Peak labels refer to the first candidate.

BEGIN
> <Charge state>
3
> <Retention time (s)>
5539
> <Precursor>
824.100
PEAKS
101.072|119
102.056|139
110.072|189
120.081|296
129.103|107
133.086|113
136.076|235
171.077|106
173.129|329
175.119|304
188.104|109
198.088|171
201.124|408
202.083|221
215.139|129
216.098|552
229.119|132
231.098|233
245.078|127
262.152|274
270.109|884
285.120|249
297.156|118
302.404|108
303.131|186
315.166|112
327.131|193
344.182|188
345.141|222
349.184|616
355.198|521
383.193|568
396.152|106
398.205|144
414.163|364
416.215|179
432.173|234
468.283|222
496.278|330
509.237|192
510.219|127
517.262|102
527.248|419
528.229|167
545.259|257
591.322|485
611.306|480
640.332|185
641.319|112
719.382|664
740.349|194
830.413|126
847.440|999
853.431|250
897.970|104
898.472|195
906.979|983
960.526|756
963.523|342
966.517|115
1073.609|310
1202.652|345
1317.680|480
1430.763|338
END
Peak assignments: 175.119 y1 | 262.152 y2 | 349.184 y3 | 591.322 y4 | 719.382 y5 | 847.440 y6 | 960.526 y7 | 1073.609 y8 | 1202.652 y9 | 1317.680 y10 | 1430.763 y11 | 906.979 y15++ | 963.523 y16++ | 201.124 b2 | 315.166 b3 | 416.215 b4 | 545.259 b5 | 830.413 y6-NH3 | 897.970 y15-H2O++ | 898.472 y15-NH3++ | 297.156 b3-H2O | 398.205 b4-H2O | 527.248 b5-H2O | 528.229 b5-NH3 | 640.332 b6-H2O | 641.319 b6-NH3 | 173.129 a2 | 517.262 a5 | 188.104 internal NT-CO | 198.088 internal NT-H2O | 202.083 internal SN | 216.098 internal NT | 229.119 internal DI | 231.098 internal TE | 245.078 internal DE | 270.109 internal PGD | 285.120 internal SNT-H2O | 303.131 internal SNT | 327.131 internal NTE-H2O | 344.182 internal TEL | 345.141 internal NTE | 383.193 internal LPGD | 432.173 internal SNTE | 496.278 internal PGDIL | 611.306 internal PGDILD | 101.072 immonium Q | 102.056 immonium E
Candidate: ISNTELPGDILDELLQQK[+114.0429]SSR - 0.99
Mods: a diglycine remnant of ubiquitin on K18
Formula: C104H176N30O39
Theoretical neutral mass: 2469.2711 Da
Intensity explained: 82%
Cleavages seen: 16 of 20
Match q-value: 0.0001
Protein's organism: Homo sapiens
Measured neutral mass: 2469.278 Da
Order taken from the database: I1-S2, P7-I10

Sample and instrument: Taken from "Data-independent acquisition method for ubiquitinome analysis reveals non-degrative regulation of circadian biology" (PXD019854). In terms of species, the sample is from Homo sapiens. Sample details: strain: U2OS; material: cells; treatment: MG132 (proteasome inhibitor); dose: 10 µM; time: 4 h; medium: DMEM with 10% fetal bovine serum; extract: diGly (K-ε-GG) antibody enrichment; fraction: pool P1. Protease for the digest: trypsin. Fragment spectra were generated by HCD and measured on Q Exactive.